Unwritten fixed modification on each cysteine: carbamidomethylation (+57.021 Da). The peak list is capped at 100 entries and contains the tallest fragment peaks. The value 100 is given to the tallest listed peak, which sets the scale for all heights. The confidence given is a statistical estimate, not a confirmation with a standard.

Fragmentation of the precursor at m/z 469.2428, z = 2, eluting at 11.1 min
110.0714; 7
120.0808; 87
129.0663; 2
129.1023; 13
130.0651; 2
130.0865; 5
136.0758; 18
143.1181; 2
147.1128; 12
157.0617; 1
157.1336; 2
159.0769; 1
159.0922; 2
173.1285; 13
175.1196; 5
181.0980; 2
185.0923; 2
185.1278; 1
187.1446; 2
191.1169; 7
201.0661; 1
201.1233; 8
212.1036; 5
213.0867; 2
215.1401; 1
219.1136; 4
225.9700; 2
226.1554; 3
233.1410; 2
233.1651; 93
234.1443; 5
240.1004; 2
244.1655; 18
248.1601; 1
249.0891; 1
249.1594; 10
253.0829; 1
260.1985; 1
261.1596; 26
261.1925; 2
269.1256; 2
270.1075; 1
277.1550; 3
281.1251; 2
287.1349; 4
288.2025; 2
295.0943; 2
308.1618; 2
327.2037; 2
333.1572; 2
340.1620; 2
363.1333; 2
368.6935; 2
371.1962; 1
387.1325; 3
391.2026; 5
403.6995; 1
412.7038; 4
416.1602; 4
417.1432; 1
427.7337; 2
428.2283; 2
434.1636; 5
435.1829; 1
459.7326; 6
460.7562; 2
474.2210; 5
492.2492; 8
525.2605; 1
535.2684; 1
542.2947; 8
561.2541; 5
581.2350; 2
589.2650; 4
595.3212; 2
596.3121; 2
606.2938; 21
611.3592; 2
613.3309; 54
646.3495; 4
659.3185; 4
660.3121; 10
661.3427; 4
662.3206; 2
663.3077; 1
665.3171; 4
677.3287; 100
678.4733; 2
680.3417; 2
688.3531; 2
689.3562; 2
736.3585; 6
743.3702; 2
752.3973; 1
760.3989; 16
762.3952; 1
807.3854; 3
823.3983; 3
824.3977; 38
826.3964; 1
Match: LFANTM[Oxidation]PK
Probability correct: 0.99
Lower-ranked matches: nothing close
Elemental formula: C42H68N10O12S; Calculated monoisotopic mass: 936.4739 Da; Mass error: -3.0 ppm; Intensity explained: 71%; Protein: Dimethylglycine dehydrogenase, mitochondrial (DMGDH, A0A2U9B9R3); Protein positions: 559-566; Measured neutral mass: 936.471 Da; Residues the ladder does not order: none
Identified fragments:
147.1128 y1
244.1655 y2
391.2026 y3
492.2492 y4
606.2938 y5
677.3287 y6
824.3977 y7
412.7038 y7²⁺
261.1596 b2
129.1023 y1-H2O
130.0865 y1-NH3
226.1554 y2-H2O
327.2037 y3-CH4SO
542.2947 y5-CH4SO
589.2650 y5-NH3
613.3309 y6-CH4SO
659.3185 y6-H2O
760.3989 y7-CH4SO
403.6995 y7-H2O²⁺
428.2283 b4-H2O
233.1651 a2
191.1169 internal-FA-CO
219.1136 internal-FA
249.0891 internal-TM[Oxidation]
269.1256 internal-ANT-H2O
287.1349 internal-ANT
333.1572 internal-FAN
363.1333 internal-NTM[Oxidation]
120.0808 immonium F

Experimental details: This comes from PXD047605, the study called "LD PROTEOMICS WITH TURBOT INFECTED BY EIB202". This sample is of Scophthalmus maximus origin. The sample: material: liver lipid droplets; time: 48 hours post-injection; treatment: PBS injection (control). Peptides were generated by digestion with trypsin. These are HCD spectra acquired on Q Exactive HF.